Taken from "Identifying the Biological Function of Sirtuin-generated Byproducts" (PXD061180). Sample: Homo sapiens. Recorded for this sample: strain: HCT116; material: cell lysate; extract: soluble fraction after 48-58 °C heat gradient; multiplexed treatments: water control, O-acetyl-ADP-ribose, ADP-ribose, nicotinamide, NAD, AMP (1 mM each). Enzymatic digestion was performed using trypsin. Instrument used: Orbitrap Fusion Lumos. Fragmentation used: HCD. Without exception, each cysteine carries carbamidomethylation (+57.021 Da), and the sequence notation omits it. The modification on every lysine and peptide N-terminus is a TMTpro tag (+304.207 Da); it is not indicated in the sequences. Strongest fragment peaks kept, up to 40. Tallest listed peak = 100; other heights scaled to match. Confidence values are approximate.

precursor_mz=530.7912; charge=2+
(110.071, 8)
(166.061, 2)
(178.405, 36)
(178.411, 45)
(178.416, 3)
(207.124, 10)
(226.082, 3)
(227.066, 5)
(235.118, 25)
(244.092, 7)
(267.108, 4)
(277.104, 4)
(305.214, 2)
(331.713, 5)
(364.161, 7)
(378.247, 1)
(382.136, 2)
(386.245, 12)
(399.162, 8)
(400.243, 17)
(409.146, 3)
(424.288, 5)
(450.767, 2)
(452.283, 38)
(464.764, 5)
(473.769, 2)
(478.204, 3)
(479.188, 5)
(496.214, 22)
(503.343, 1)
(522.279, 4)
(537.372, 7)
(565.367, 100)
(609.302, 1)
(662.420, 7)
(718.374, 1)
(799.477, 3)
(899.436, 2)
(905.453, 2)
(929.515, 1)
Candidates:
* FLPHAGD [90%]
Modified residues: only the fixed ones
Calculated mass: 1059.5674 Da
Mass error: +0.4 ppm
Source protein: WD and tetratricopeptide repeats protein 1 (WDTC1, Q8N5D0)
Residues: 98-104
Order not shown by the fragments: A5-D7
What each peak is: 110.07 -> immonium H | 207.12 -> internal PH-28 | 235.12 -> internal PH | 244.09 -> y3-18 | 305.21 -> tag ion | 399.16 -> y4 | 400.24 -> b4^2 | 424.29 -> a1 | 452.28 -> b1 | 478.20 -> y5-18 | 496.21 -> y5 | 522.28 -> precursor-17^2 | 537.37 -> a2 | 565.37 -> b2 | 609.30 -> y6 | 662.42 -> b3 | 799.48 -> b4